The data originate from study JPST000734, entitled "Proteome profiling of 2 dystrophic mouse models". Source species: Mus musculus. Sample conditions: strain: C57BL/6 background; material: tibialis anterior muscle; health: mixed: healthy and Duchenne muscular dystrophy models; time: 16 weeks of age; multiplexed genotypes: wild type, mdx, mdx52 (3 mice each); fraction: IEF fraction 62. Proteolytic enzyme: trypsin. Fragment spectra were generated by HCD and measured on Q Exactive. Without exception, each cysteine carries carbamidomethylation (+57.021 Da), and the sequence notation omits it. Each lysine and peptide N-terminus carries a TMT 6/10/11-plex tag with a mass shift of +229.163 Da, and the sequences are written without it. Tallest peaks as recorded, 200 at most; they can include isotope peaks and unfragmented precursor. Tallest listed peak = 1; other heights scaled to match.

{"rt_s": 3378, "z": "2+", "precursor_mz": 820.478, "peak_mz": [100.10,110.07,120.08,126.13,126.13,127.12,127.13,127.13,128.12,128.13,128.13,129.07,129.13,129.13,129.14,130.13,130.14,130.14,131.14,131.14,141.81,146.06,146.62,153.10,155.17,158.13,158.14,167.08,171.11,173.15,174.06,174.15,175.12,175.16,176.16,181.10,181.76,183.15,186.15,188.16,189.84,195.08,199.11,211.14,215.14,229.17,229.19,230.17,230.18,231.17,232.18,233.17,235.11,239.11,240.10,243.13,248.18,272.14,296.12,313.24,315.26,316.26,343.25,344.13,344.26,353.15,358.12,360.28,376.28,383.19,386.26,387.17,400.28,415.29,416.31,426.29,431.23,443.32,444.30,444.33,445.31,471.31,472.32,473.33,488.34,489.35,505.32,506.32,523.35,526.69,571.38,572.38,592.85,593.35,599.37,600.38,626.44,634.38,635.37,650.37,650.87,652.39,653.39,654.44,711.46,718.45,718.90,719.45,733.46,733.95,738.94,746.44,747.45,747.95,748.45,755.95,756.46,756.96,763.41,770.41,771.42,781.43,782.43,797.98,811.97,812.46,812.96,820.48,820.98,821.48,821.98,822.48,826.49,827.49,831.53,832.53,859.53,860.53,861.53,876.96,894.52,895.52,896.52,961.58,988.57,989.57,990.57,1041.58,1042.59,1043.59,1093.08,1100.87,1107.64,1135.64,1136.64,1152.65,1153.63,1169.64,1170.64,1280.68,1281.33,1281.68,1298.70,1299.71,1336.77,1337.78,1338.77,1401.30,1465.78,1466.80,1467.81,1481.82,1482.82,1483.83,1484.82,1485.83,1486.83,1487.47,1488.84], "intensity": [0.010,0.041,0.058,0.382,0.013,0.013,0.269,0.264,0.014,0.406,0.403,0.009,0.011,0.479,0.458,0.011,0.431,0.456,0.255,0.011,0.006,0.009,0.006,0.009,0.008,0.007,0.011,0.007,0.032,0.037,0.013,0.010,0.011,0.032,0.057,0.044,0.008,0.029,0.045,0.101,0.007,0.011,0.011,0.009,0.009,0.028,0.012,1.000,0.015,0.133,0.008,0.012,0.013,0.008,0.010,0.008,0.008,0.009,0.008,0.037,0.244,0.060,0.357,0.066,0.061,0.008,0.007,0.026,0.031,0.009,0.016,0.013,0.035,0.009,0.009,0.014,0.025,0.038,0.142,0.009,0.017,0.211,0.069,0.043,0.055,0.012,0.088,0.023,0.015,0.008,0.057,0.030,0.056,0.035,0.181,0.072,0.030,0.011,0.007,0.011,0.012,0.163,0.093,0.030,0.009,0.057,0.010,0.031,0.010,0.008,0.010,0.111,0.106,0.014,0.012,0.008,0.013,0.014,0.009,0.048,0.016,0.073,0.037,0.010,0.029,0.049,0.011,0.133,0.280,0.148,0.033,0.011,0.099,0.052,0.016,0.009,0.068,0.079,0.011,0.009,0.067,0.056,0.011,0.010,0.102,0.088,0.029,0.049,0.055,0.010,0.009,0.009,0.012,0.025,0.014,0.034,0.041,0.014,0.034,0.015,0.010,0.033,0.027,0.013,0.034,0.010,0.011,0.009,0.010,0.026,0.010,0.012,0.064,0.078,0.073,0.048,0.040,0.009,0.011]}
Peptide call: LQQFLEFKE
ID confidence: 0.99
Matched intensity: 73% | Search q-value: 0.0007 | From protein: Nucleoporin NDC1 (Ndc1, Q8VCB1) | Precursor neutral mass: 1638.941 Da
Peaks accounted for:
120.08	F immonium
126.13	reporter ion
126.13	reporter ion
127.12	reporter ion
127.13	reporter ion
127.13	reporter ion
128.12	reporter ion
128.13	reporter ion
128.13	reporter ion
129.13	reporter ion
129.13	reporter ion
129.14	reporter ion
130.13	reporter ion
130.14	reporter ion
130.14	reporter ion
131.14	reporter ion
131.14	reporter ion
230.17	tag ion
231.17	tag ion+i
232.18	tag ion+2i
315.26	a1
316.26	a1+i
343.25	b1
344.26	b1+i
443.32	a2
444.33	a2+i
471.31	b2
472.32	b2+i
505.32	y2
506.32	y2+i
571.38	a3
572.38	a3+i
599.37	b3
600.38	b3+i
634.38	y3-H2O
635.37	y3-NH3
652.39	y3
653.39	y3+i
718.45	a4
719.45	a4+i
746.44	b4
747.45	b4+i
748.45	b4+2i
763.41	y4-H2O
781.43	y4
782.43	y4+i
811.97	precursor-NH3²⁺
812.46	precursor-NH3²⁺+i
812.96	precursor-NH3²⁺+2i
820.48	precursor²⁺
831.53	a5
832.53	a5+i
859.53	b5
894.52	y5
895.52	y5+i
896.52	y5+2i
988.57	b6
989.57	b6+i
990.57	b6+2i
1041.58	y6
1042.59	y6+i
1043.59	y6+2i
1107.64	a7
1135.64	b7
1136.64	b7+i
1169.64	y7
1280.68	y8-NH3